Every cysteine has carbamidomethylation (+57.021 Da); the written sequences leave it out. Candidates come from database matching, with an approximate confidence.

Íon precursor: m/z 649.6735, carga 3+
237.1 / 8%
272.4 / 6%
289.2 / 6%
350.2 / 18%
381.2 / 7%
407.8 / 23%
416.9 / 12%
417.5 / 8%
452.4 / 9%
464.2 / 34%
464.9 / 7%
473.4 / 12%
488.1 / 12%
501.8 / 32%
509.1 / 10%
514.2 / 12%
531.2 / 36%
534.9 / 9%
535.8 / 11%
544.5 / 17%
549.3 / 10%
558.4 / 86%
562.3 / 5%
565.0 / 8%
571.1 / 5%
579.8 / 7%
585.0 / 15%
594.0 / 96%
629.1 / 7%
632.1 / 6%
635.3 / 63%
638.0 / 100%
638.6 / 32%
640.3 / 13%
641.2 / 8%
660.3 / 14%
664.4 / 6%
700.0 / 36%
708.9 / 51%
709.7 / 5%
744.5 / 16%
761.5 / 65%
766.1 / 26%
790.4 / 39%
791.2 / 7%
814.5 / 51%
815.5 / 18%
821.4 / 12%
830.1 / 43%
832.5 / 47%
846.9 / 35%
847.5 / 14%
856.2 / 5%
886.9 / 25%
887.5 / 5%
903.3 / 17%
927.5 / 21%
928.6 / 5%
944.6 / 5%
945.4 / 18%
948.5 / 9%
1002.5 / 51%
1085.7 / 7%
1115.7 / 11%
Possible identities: {"VHLPVDQGGVLATENQNR": "99%"}
Modified residues: none
Molecular formula: C82H135N27O28
Calculated monoisotopic mass: 1945.9970 Da
Precursor error: +0.9 ppm
Protein: chitin deacetylase (M408DRAFT_16846, A0A0C3B5V2)
Location: 249-266
Organism: Serendipita vermifera
Residues whose order the peaks leave open: V1-H2, P4-Q7
Labelled peaks:
237.1	b2
289.2	y2
350.2	b3
381.2	y6++
416.9	y7++
452.4	b9++
473.4	y8++
501.8	b10++
531.2	y4
549.3	b11-H2O++
558.4	b11++
579.8	y11++
585.0	b12-H2O++
594.0	b12++
660.3	y5
700.0	b14-H2O++
708.9	b14++
761.5	y6
766.1	b15++
830.1	b16++
832.5	y7
856.2	y16++
886.9	b17++
903.3	b9
927.5	y8-H2O
928.6	y8-H2O isotope
945.4	y8
1002.5	b10
1115.7	b11

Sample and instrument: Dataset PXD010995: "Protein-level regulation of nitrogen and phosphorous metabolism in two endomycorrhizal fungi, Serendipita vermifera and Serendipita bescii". The sample was taken from Serendipita vermifera MAFF 305830. Sample conditions: method: 2D LC-MS/MS, LTQ Orbitrap. The sample was digested using trypsin. Expect fragment mass errors of up to 0.5 m/z.